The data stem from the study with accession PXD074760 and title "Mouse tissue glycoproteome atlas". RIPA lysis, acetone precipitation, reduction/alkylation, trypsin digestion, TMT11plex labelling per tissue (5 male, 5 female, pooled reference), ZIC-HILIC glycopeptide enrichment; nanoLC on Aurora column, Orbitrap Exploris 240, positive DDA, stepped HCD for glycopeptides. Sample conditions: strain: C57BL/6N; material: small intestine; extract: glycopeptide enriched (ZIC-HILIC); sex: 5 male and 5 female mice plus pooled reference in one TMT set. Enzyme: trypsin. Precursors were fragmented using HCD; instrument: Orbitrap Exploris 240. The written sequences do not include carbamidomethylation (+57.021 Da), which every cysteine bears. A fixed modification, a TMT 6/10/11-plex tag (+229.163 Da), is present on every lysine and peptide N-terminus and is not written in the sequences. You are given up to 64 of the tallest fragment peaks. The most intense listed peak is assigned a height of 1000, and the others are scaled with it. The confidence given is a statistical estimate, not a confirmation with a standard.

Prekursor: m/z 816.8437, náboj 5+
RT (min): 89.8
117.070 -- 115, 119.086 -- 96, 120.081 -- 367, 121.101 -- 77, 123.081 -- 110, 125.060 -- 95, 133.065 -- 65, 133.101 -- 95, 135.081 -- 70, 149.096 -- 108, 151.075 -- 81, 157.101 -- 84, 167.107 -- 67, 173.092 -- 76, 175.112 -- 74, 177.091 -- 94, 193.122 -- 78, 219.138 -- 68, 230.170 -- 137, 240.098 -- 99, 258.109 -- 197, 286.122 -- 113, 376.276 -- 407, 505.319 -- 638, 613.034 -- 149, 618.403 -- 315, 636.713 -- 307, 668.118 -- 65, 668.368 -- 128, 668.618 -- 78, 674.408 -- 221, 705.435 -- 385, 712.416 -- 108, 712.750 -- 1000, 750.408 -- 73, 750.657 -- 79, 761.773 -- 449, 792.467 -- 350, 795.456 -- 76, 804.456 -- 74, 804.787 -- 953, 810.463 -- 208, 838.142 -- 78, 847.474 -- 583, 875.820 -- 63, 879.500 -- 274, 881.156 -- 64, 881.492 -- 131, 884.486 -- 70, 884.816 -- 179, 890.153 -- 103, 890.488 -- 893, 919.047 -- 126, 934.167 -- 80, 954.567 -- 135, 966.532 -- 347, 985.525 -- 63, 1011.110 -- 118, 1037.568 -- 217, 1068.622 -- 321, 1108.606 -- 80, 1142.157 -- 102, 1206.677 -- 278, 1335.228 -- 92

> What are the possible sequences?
{"DIKEKLCYVALDFEQEMATAASSSSLEK": "99%"}

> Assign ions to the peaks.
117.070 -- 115 [none], 119.086 -- 96 [none], 120.081 -- 367 [F immonium], 121.101 -- 77 [none], 123.081 -- 110 [none], 125.060 -- 95 [none], 133.065 -- 65 [none], 133.101 -- 95 [none], 135.081 -- 70 [none], 149.096 -- 108 [none], 151.075 -- 81 [none], 157.101 -- 84 [none], 167.107 -- 67 [none], 173.092 -- 76 [internal-AT], 175.112 -- 74 [none], 177.091 -- 94 [none], 193.122 -- 78 [none], 219.138 -- 68 [none], 230.170 -- 137 [cleaved tag], 240.098 -- 99 [internal-EQ-H2O], 258.109 -- 197 [internal-EQ], 286.122 -- 113 [none], 376.276 -- 407 [y1], 505.319 -- 638 [y2], 613.034 -- 149 [b9+++], 618.403 -- 315 [y3], 636.713 -- 307 [b10+++], 668.118 -- 65 [none], 668.368 -- 128 [none], 668.618 -- 78 [none], 674.408 -- 221 [b11+++], 705.435 -- 385 [y4], 712.416 -- 108 [none], 712.750 -- 1000 [b12+++], 750.408 -- 73 [none], 750.657 -- 79 [none], 761.773 -- 449 [b13+++], 792.467 -- 350 [y5], 795.456 -- 76 [none], 804.456 -- 74 [none], 804.787 -- 953 [b14+++], 810.463 -- 208 [none], 838.142 -- 78 [none], 847.474 -- 583 [b15+++], 875.820 -- 63 [none], 879.500 -- 274 [y6], 881.156 -- 64 [none], 881.492 -- 131 [none], 884.486 -- 70 [none], 884.816 -- 179 [none], 890.153 -- 103 [none], 890.488 -- 893 [b16+++], 919.047 -- 126 [b9++], 934.167 -- 80 [b17+++], 954.567 -- 135 [b10++], 966.532 -- 347 [y7], 985.525 -- 63 [none], 1011.110 -- 118 [b11++], 1037.568 -- 217 [y8], 1068.622 -- 321 [b12++], 1108.606 -- 80 [y9], 1142.157 -- 102 [b13++], 1206.677 -- 278 [b14++], 1335.228 -- 92 [b16++]

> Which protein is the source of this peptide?
Actin, cytoplasmic 2 (Actg1, P63260), residues 211 to 238 (shared; other genes: 1).